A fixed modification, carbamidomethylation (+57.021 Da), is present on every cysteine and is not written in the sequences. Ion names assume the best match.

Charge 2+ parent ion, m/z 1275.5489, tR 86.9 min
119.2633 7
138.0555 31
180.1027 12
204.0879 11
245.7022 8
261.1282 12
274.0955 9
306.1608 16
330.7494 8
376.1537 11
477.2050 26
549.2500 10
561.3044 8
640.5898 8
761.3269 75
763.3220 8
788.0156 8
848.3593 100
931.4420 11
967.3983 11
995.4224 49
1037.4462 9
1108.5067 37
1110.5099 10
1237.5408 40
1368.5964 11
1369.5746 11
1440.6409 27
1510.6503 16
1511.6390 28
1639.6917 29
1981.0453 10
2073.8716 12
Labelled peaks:
306.16  y2
549.25  y4
761.33  y6
848.36  y7
995.42  y8
1108.51  y9
1237.54  y10
1368.60  y11
1510.65  y13
1639.69  y14
2073.87  y18
1037.45  y18++
261.13  b2
376.15  b3
477.21  b4
Hits: {"LM(+15.99)DTPSSYEAAMELFSPDQDMR": "very high"}
Modified residues: oxidation on M2
Formula: C107H164N26O40S3
Calculated mass: 2549.0760 Da
Error: +2.8 ppm
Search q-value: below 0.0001
Protein match: Uteroglobin (SCGB1A1, P11684)
Cleavage: one end was not made by the enzyme
Stretches of unproven order: L1-M2, P5-Y8, P17-D18, Q19-D20, M21-R22

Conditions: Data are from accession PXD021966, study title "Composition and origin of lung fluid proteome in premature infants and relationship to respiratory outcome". This sample is of Homo sapiens origin. Tracheal aspirate supernatants and plasma reduced with DTT, alkylated with iodoacetamide, trypsin digested; label-free nanoUPLC (NanoAcquity) MS/MS on Q Exactive Plus; Protein Prospector quantitation. Recorded for this sample: material: tracheal aspirate; clinical group: intubated premature infant with lung injury. Cleavage enzyme: trypsin. Acquired with HCD fragmentation.